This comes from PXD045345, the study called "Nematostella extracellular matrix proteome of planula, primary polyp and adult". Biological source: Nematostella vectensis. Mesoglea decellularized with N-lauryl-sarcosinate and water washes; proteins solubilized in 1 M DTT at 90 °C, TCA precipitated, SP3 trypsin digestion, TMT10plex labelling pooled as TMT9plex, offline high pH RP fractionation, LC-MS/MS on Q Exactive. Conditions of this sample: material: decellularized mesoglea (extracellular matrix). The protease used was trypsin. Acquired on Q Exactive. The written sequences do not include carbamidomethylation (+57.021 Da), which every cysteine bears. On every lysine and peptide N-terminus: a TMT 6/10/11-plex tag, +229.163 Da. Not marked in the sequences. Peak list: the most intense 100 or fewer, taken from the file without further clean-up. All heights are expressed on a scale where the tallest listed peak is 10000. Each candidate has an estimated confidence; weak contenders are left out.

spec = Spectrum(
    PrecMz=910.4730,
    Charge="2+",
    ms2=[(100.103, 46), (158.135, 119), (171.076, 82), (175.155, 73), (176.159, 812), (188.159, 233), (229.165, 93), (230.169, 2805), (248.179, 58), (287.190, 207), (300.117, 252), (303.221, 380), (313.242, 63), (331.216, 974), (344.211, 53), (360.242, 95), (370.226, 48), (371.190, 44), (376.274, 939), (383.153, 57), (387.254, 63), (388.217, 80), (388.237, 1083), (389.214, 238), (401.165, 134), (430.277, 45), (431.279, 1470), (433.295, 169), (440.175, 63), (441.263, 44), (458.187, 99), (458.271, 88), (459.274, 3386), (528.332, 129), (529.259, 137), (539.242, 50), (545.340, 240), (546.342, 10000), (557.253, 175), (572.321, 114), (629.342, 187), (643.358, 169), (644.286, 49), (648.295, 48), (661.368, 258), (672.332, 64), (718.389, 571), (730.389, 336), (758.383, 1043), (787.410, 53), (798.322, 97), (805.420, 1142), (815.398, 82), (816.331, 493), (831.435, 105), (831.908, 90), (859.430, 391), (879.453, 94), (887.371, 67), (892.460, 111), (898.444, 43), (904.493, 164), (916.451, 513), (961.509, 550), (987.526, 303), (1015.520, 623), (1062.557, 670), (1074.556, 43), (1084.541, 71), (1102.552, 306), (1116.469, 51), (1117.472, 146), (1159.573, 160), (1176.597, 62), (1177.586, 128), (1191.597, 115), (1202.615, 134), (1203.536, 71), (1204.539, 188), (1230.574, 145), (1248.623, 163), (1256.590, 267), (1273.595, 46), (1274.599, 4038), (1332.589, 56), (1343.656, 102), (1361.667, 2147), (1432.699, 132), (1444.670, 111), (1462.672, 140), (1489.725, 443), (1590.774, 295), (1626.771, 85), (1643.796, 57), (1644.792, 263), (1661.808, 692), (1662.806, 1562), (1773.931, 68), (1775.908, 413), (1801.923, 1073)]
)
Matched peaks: P(ox)G internal = 171.076, tag ion = 230.169, P(ox)GE internal = 300.117, a1 = 303.221, b1 = 331.216, a2 = 360.242, b2-H2O = 370.226, y1 = 376.274, b2 = 388.237, P(ox)GET internal = 401.165, a3 = 431.279, y2 = 433.295, b3-H2O = 441.263, P(ox)GETG internal = 458.187, b3 = 459.274, y3-H2O = 528.332, y3 = 546.342, P(ox)GETGV internal = 557.253, b4 = 572.321, b5 = 629.342, y4-H2O = 643.358, y4 = 661.368, y12-H2O 2+ = 672.332, y5 = 718.389, a6 = 730.389, b6 = 758.383, y6-H2O = 787.410, y6 = 805.420, a7 = 831.435, b7 = 859.430, b8-H2O = 898.444, y7 = 904.493, b8 = 916.451, y8 = 961.509, a9 = 987.526, b9 = 1015.520, y9 = 1062.557, a10 = 1074.556, b10-H2O = 1084.541, b10 = 1102.552, b11 = 1159.573, y10 = 1191.597, y11 = 1248.623, b12-H2O = 1256.590, b12 = 1274.599, y12-H2O = 1343.656, y12 = 1361.667, y13 = 1432.699, b14 = 1444.670, y14 = 1489.725
Likeliest peptide: TGAP(ox)GETGVSGDP(ox)GK
Certainty: 90%
Molecular formula: C70[13C]8H128N18[15N]2O29 | Theoretical neutral mass: 1818.9365 Da | Mass error: -2.8 ppm | Intensity explained: 80% | Bonds covered: 14 of 14 | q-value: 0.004 | From protein: Uncharacterized protein (NEMVEDRAFT_v1g205488, A7S1U6) | Position in protein: 153-167 | Taxon: Nematostella vectensis | Measured neutral mass: 1818.931 Da